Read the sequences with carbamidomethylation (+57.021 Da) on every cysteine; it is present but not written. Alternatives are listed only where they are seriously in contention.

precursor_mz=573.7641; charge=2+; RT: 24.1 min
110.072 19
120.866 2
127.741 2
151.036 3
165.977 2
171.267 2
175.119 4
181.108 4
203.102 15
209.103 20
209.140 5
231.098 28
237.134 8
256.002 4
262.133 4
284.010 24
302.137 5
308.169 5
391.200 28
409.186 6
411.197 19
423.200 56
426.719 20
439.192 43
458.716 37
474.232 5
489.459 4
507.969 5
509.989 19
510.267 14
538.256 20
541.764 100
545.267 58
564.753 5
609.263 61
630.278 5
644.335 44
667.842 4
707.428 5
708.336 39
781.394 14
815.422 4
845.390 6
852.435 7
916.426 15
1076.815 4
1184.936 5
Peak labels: 175.119 y(1), 409.186 y(3), 609.263 y(5), 708.336 y(6), 845.390 y(7), 423.200 y(7)++, 916.426 y(8), 458.716 y(8)++, 231.098 b(2), 302.137 b(3), 439.192 b(4), 538.256 b(5), 474.232 y(4)-CH4SO, 545.267 y(5)-CH4SO, 644.335 y(6)-CH4SO, 781.394 y(7)-CH4SO, 391.200 y(7)-CH4SO++, 852.435 y(8)-CH4SO, 426.719 y(8)-CH4SO++, 203.102 a(2), 411.197 a(4), 510.267 a(5), 541.764 precursor-CH4SO++, 564.753 precursor-H2O++, 181.108 AH-CO internal, 209.103 AH internal, 209.140 HV-CO internal, 237.134 HV internal, 308.169 AHV internal, 110.072 imm. H
Assignment: TEAHVAESM[+15.9949]R (prob. 99%)
Formula: C45H75N15O18S; Bond coverage: 6 of 9; Protein's organism: Homo sapiens; Order not shown by the fragments: T1-E2, A6-E7, S8-M9

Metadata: The biological material was derived from Homo sapiens. Fragmented by HCD.